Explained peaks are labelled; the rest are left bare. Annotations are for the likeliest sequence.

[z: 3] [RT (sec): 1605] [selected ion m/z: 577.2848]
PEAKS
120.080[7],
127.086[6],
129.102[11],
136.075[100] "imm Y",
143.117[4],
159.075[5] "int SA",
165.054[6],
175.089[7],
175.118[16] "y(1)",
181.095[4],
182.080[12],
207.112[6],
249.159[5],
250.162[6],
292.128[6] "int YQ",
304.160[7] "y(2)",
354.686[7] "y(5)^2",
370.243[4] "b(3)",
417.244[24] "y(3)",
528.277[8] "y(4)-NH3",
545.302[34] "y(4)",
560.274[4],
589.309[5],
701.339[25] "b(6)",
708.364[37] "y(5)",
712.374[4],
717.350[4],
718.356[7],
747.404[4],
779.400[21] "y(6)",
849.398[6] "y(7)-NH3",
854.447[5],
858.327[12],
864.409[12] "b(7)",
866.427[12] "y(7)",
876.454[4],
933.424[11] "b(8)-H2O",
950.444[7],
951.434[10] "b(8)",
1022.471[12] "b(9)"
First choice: KIQSEDYSAYQIER (almost certain, 99%)
Mods: none
Error: +0.4 ppm
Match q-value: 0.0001
Measured neutral mass: 1728.833 Da

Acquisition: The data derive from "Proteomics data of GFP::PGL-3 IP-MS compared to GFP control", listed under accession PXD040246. Derived from Caenorhabditis elegans. Sample details: material: embryos; treatment: heat stress (26 °C); extract: GFP-Trap immunoprecipitation. For digestion, trypsin was used. MS2 spectra: HCD, acquired on Orbitrap Exploris 480.